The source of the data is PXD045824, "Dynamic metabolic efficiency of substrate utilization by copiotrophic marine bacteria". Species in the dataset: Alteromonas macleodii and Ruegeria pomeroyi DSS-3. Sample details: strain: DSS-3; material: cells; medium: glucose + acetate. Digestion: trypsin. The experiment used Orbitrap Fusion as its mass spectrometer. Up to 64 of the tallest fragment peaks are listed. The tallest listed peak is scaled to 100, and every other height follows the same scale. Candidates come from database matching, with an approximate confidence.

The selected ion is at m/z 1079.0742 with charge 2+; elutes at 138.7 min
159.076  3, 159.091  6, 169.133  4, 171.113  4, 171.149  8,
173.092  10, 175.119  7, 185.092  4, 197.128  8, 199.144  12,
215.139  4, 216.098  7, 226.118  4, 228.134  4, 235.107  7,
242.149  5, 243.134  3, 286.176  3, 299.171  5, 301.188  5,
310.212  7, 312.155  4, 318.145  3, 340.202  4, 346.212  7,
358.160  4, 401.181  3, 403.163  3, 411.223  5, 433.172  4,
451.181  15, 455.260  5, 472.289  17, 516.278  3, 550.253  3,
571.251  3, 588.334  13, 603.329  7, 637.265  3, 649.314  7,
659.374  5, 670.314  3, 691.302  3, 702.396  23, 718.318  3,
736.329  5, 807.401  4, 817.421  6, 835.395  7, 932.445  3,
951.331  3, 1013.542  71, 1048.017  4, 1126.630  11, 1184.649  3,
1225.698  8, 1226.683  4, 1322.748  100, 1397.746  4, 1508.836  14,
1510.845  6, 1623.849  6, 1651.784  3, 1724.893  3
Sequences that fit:
* VVFSTDWPVIPVDVMPSLR 50%
* VVFSTDWPVIPVDVMPSIR 50%
Identified fragments (top candidate): 159.091 -> imm. W, 169.133 -> int(PV-CO), 171.149 -> a2, 175.119 -> y1, 185.092 -> int(PS), 197.128 -> int(PV), 199.144 -> b2, 235.107 -> int(FS), 310.212 -> int(PVI), 312.155 -> int(PVD), 346.212 -> b3, 403.163 -> int(TDW), 411.223 -> int(PVDV), 451.181 -> int(FSTD), 455.260 -> y4-NH3, 472.289 -> y4, 516.278 -> b5-H2O, 603.329 -> y5, 649.314 -> b6, 702.396 -> y6, 807.401 -> a7, 817.421 -> y7, 835.395 -> b7, 932.445 -> b8, 1013.542 -> y9, 1126.630 -> y10, 1225.698 -> y11, 1322.748 -> y12, 1508.836 -> y13, 1623.849 -> y14, 1724.893 -> y15